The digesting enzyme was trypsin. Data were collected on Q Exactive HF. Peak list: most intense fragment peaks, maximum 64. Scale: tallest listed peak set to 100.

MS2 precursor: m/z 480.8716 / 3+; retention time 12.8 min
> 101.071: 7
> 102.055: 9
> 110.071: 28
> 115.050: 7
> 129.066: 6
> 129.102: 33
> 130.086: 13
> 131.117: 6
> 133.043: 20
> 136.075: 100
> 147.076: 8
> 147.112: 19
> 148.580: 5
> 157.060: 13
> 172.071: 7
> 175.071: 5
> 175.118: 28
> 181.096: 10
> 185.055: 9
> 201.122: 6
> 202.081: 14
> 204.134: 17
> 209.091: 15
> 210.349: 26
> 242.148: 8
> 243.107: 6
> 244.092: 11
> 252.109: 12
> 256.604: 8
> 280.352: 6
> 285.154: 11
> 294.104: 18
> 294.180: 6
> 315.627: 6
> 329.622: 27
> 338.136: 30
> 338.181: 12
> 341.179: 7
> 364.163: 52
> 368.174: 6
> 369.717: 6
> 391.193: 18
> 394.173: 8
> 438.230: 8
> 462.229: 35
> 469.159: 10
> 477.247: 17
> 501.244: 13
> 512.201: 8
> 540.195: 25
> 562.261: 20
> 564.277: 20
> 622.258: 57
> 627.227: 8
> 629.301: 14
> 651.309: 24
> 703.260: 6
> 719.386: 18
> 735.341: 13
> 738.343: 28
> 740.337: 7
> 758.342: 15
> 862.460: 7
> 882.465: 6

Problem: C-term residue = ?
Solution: Residue: lysine (K).

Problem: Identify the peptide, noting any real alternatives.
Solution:
1. GC(cam)HNAYSSSIC(cam)GK (99%)

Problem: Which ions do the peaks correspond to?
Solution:
110.07  imm H
129.10  y1-H2O+
130.09  y1-NH3+
133.04  imm C(cam)
136.08  imm Y
147.11  y1+
204.13  y2+
338.14  YSS internal
364.16  y3+
469.16  b4+
477.25  y4+
512.20  a5+
540.20  b5+
564.28  y5+
651.31  y6+
703.26  b6+
738.34  y7+